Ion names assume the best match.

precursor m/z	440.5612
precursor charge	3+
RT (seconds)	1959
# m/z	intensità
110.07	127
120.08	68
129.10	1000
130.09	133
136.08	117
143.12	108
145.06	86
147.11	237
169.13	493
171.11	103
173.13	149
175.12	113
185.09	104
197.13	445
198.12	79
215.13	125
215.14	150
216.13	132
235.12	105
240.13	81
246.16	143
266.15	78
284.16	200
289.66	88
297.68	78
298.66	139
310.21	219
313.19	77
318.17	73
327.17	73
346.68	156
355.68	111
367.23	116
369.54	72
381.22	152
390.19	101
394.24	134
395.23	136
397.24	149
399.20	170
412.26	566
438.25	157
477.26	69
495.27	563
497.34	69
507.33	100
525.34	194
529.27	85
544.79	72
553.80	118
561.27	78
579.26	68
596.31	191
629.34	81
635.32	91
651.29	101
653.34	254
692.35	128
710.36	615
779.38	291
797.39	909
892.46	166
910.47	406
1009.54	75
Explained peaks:
  175.12 y1+
  289.66 y4++
  635.32 y5+
  318.17 y5++
  692.35 y6+
  346.68 y6++
  779.38 y7+
  390.19 y7++
  892.46 y8+
  596.31 y11++
  313.19 b3+
  561.27 y4-NH3+
  120.08 immonium F
Rank 1: QLADLSGGQFQR
P(correct): 0.90
Molecular formula: C56H90N18O19
Precursor error: -0.9 ppm
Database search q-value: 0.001
Measured neutral mass: 1318.662 Da

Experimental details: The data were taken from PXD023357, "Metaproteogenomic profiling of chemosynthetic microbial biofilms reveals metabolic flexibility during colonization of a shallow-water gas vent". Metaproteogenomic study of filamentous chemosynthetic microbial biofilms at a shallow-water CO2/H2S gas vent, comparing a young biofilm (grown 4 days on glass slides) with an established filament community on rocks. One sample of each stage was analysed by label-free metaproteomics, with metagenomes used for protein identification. Recorded for this sample: organism: microbial mat metagenome (Epsilon- and Gammaproteobacteria); material: filamentous microbial biofilm; setting: shallow-water marine gas vent, about 3 m depth; extract: total protein, Laemmli buffer and urea, in-gel trypsin digest; method: label-free nanoLC-MS/MS, C18, Q Exactive HF, data-dependent acquisition. The digesting enzyme was trypsin.